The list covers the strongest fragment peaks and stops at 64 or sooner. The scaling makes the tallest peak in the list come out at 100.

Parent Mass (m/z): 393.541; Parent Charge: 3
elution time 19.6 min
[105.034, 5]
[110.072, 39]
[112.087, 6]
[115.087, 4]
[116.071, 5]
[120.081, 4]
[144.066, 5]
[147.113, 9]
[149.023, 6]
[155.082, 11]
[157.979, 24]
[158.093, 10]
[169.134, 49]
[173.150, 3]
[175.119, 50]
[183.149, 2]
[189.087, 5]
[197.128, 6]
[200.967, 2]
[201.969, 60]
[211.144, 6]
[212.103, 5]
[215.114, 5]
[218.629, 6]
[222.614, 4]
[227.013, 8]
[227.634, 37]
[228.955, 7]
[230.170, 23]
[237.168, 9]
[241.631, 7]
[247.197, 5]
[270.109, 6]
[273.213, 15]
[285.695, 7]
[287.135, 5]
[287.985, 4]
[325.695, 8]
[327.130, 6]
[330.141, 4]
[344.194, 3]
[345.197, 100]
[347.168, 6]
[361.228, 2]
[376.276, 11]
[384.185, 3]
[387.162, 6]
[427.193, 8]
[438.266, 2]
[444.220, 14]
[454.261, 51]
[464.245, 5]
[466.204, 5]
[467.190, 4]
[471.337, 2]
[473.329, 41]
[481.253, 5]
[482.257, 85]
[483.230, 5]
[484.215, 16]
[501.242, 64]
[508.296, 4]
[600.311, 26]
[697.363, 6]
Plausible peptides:
1. [+229.1629]-DHPVGPGDR - probable, 90%
Elemental formula: C47[13C]4H80N15[15N]O16; Calculated mass: 1177.6043 Da; Explained intensity: 64%; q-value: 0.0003; Taxon: Mus musculus; Precursor neutral mass: 1177.601 Da; Order not shown by the fragments: G7-D8
Labelled peaks:
mz,ion
110.072,immonium H
112.087,immonium R-NH3
155.082,internal-GP
158.093,y1-NH3
169.134,internal-PV-CO
175.119,y1
197.128,internal-PV
212.103,internal-GPG
222.614,y4²⁺
230.170,cleaved tag
241.631,b2²⁺
270.109,internal-PGD
327.130,internal-GPGD
330.141,y3-NH3
345.197,b1
347.168,y3
427.193,y4-NH3
444.220,y4
454.261,a2
464.245,b2-H2O
482.257,b2
483.230,y5-H2O
484.215,y5-NH3
501.242,y5
600.311,y6
697.363,y7

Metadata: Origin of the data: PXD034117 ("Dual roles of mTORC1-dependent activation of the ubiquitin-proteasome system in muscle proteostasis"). In terms of species, the sample is from Mus musculus. The sample: material: skeletal muscle. Peptides were produced with trypsin as the protease. Instrument used: Q Exactive HF.